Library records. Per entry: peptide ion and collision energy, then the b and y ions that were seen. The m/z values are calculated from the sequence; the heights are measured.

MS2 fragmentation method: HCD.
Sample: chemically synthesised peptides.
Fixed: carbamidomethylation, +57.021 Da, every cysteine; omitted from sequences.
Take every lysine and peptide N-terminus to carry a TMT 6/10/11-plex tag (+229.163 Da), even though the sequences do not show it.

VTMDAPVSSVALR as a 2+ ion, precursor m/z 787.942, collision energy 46
175.119 759 y1
288.203 90 y2
329.239 440 b1
359.240 100 y3
430.286 270 b2
458.309 60 y4
545.341 60 y5
561.327 100 b3
632.373 60 y6
676.354 999 b4
731.441 30 y7
747.391 749 b5
828.494 100 y8
844.444 40 b6
899.531 370 y9
943.512 40 b7
1014.558 30 y10
1030.544 20 b8
1145.598 10 y11
1246.646 30 y12

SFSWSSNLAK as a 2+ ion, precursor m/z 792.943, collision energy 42
317.202 999 b1
376.276 839 y1
447.313 579 y2
464.271 539 b2
551.303 699 b3
560.397 210 y3
674.440 110 y4
737.382 200 b4
761.472 130 y5
824.414 160 b5
848.504 190 y6
911.446 110 b6
1025.489 200 b7
1034.583 40 y7
1121.615 50 y8
1138.573 40 b8
1209.610 20 b9
1268.684 20 y9

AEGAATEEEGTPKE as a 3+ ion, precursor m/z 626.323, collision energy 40
148.060 60 y1
301.207 60 b1
301.689 240 y3++
430.250 90 b2
487.271 210 b3
505.318 230 y2
558.308 490 b4
602.371 999 y3
629.346 559 b5
730.393 260 b6
760.440 170 y5
859.436 260 b7
889.483 80 y6
988.478 100 b8

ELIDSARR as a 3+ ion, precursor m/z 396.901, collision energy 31
175.119 180 y1
201.632 20 y3++
245.148 999 y4++
302.662 30 y5++
331.220 40 y2
359.213 210 b1
402.257 10 y3
415.746 80 y7++
472.297 330 b2
489.289 40 y4
507.793 50 b7++
585.381 80 b3
604.316 30 y5
700.408 380 b4
787.440 20 b5
858.477 10 b6

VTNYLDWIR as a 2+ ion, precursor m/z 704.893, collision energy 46
175.119 999 y1
288.203 140 y2
329.239 420 b1
430.286 230 b2
474.282 919 y3
544.329 639 b3
589.309 70 y4
702.393 30 y5
707.393 350 b4
820.477 70 b5
865.457 40 y6
935.504 420 b6
979.500 30 y7
1080.547 50 y8

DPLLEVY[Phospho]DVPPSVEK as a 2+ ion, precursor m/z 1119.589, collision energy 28
345.197 559 b1
376.276 160 y1
505.318 90 y2
555.334 130 b3
604.387 40 y3
668.418 250 b4
691.419 20 y4
788.472 90 y5
797.461 160 b5
885.524 999 y6
896.529 120 b6
947.494 80 y14++
984.593 270 y7
1099.620 50 y8
1139.559 30 b7
1254.586 160 b8
1342.649 40 y9
1353.654 280 b9
1441.718 30 y10
1570.760 20 y11
1893.981 30 y14

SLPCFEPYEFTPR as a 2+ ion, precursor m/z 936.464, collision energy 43
175.119 110 y1
272.172 200 y2
317.202 999 b1
373.219 30 y3
430.286 390 b2
520.288 130 y4
527.339 10 b3
649.330 20 y5
687.370 130 b4
812.394 20 y6
834.438 80 b5
909.446 240 y7
963.481 140 b6
1038.489 20 y8
1185.557 40 y9
1345.588 20 y10
1352.639 20 b9
1442.641 80 y11

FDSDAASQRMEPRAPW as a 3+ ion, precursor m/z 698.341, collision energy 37
205.097 110 y1
302.150 869 y2
313.674 10 y5++
373.187 100 y3
377.239 110 b1
492.266 310 b2
521.766 20 y8++
529.288 20 y4
579.298 70 b3
585.795 30 y9++
604.299 210 b9++
626.341 999 y5
629.311 20 y10++
664.830 40 y11++
669.819 70 b10++
694.325 779 b4
700.349 779 y12++
734.340 509 b11++
755.383 80 y6
757.862 20 y13++
765.362 270 b5
782.867 40 b12++
801.378 200 y14++
836.399 160 b6
858.892 50 y15++
886.424 130 y7
923.431 60 b7
1051.489 20 b8

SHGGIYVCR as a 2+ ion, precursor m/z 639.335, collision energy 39
175.119 899 y1
284.656 260 b4++
317.202 589 b1
335.150 130 y2
341.198 739 b5++
422.729 529 b6++
434.218 170 y3
454.261 370 b2
481.237 150 y8++
568.304 450 b4
597.281 230 y4
681.388 789 b5
767.387 270 y6
824.408 999 y7
844.451 649 b6
943.520 310 b7
961.467 579 y8
1103.551 300 b8

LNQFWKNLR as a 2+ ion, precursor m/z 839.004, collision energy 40
175.119 999 y1
288.203 220 y2
343.254 789 b1
402.246 210 y3
457.297 709 b2
585.356 709 b3
638.384 290 b6++
695.406 290 b7++
732.424 599 b4
751.948 160 b8++
759.504 200 y4
918.503 400 b5
945.583 310 y5
1092.652 360 y6
1220.710 270 y7
1275.761 120 b6
1334.753 809 y8
1389.804 140 b7

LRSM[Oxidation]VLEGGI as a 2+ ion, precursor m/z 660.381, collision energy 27
132.102 110 y1
189.123 120 y2
246.145 130 y3
343.254 50 b1
375.187 120 y4
416.749 70 b5++
473.291 190 b6++
488.271 40 y5
499.355 40 b2
537.813 999 b7++
566.323 280 b8++
587.340 40 y6
594.834 440 b9++
832.491 30 b5
945.575 80 b6
1074.618 90 b7
1188.661 30 b9